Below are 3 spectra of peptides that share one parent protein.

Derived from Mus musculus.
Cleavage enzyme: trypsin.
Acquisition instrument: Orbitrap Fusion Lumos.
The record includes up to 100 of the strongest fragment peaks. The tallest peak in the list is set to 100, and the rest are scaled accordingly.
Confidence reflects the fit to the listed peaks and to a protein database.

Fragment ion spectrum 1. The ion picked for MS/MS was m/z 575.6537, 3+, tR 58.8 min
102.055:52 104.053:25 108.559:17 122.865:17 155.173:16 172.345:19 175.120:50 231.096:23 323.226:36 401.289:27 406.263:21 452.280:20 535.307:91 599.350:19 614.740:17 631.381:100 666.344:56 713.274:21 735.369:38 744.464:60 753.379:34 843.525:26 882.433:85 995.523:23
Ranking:
  (+304.21)-TEMSEVLTEILR (confidence 0.99)
Assignments: {"E immonium": 102.055, "M immonium": 104.053, "y1": 175.120, "y3": 401.289, "b1": 406.263, "b2": 535.307, "y5": 631.381, "b3": 666.344, "b4-H2O": 735.369, "y6": 744.464, "b4": 753.379, "y7": 843.525}

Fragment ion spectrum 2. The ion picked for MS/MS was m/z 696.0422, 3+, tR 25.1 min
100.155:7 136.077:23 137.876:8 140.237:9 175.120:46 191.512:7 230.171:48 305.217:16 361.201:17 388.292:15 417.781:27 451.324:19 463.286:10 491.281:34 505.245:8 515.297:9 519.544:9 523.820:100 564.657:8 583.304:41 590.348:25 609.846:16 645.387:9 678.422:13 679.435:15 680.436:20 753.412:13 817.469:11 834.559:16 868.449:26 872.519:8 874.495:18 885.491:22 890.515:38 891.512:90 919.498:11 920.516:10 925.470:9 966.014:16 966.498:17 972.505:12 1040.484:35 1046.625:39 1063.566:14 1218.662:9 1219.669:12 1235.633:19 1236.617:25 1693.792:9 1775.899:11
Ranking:
  (+304.21)-GEVYDGDPDK(+304.21)VQR (confidence 0.99)
Assignments: {"Y immonium": 136.077, "y1": 175.120, "tag ion": 305.217, "y4^2+": 417.781, "a2": 463.286, "b2": 491.281, "y6-NH3^2+": 515.297, "y6^2+": 523.820, "b3": 590.348, "y8^2+": 609.846, "b4": 753.412, "y4": 834.559, "b5": 868.449, "internal-PDK(+304.21)VQ": 872.519, "b6": 925.470, "b7": 1040.484, "y6": 1046.625, "y8": 1218.662, "y8 iso1": 1219.669}

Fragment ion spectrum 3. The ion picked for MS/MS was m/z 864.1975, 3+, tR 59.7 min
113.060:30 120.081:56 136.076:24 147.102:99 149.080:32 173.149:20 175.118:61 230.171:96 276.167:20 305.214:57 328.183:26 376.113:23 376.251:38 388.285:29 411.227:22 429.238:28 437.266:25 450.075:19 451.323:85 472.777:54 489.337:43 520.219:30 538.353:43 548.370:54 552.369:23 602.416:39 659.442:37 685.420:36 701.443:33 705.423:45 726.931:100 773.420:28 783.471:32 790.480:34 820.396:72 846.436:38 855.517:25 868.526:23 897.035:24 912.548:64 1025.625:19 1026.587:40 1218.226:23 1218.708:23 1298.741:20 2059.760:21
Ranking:
  (+304.21)-ALTDK(+304.21)VTDLLGGLFSK(+304.21) (confidence 0.99)
Assignments: {"F immonium": 120.081, "tag ion": 305.214, "b1": 376.251, "y1": 451.323, "b2": 489.337, "y2": 538.353, "y3": 685.420, "b8^2+": 726.931, "b9^2+": 783.471, "y5": 855.517, "b11^2+": 868.526, "b12^2+": 897.035, "y6": 912.548, "y7": 1025.625}

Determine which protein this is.
Mitochondrial import inner membrane translocase subunit TIM44 (Timm44, O35857).

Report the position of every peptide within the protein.
ALTDKVTDLLGGLFSK (278-293), TEMSEVLTEILR (294-305), GEVYDGDPDKVQR (406-418).

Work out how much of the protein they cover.
41 of the 452 residues, or 9%.